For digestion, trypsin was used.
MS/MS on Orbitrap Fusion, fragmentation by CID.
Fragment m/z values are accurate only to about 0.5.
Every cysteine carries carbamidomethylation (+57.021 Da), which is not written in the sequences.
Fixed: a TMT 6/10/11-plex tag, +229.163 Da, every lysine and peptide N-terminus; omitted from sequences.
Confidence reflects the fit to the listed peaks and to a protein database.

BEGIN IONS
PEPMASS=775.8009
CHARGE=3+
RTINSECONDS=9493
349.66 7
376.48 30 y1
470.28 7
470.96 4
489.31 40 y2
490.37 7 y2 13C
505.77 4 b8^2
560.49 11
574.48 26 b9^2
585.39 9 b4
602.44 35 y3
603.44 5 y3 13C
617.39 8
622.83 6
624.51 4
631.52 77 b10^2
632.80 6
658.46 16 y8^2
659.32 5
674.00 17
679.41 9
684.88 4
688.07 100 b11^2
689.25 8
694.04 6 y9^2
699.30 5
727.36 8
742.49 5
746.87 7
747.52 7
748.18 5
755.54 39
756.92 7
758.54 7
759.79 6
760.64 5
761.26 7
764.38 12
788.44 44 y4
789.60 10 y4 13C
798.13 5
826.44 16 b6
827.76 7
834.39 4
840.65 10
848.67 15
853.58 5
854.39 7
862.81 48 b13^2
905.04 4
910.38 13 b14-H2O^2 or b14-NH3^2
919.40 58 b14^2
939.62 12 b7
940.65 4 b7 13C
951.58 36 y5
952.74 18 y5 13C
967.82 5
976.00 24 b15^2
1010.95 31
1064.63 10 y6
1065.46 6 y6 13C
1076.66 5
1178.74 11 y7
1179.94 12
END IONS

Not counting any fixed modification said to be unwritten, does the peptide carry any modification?
No.

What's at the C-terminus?
Lysine [K].

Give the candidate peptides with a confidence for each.
ALGNIQIAHNLYWLLK
Conf.: confident